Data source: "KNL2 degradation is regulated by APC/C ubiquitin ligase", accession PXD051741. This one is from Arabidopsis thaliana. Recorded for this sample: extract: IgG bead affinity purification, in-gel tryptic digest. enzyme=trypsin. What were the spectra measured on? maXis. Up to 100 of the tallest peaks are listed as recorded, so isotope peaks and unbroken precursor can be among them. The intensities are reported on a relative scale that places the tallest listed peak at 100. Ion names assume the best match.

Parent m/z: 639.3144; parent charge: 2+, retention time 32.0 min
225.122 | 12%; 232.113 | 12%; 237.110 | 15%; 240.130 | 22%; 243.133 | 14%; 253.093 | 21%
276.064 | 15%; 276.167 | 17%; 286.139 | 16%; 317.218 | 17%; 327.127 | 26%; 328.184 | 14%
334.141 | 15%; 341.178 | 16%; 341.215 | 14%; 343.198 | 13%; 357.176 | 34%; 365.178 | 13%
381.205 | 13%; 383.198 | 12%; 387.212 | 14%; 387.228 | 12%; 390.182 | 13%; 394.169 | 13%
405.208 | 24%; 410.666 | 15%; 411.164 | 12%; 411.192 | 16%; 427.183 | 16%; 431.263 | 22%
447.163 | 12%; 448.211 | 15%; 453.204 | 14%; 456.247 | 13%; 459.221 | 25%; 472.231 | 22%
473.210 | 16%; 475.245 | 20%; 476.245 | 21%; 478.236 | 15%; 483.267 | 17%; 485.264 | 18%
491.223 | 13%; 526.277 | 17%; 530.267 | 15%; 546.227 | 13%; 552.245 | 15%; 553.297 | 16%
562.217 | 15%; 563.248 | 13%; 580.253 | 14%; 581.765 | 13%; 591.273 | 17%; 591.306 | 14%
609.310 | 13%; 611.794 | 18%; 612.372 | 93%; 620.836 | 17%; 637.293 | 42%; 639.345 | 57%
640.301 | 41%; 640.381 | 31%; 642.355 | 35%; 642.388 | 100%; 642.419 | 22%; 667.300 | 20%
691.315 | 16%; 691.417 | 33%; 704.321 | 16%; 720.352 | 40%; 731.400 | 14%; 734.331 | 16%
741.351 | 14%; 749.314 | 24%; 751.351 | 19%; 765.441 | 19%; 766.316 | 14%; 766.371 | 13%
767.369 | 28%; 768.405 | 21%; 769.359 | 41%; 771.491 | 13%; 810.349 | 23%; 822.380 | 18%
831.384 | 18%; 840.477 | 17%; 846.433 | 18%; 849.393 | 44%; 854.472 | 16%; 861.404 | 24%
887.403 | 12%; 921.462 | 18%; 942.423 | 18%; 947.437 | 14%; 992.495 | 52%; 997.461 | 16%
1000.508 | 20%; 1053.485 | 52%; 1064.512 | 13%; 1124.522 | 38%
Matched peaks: 751.351: y5, 822.380: y6, 921.462: y7, 992.495: y8, 286.139: b3, 357.176: b4, 456.247: b5, 734.331: y5-17
Putative peptide: DAVAVAHFYER (confidence 45%)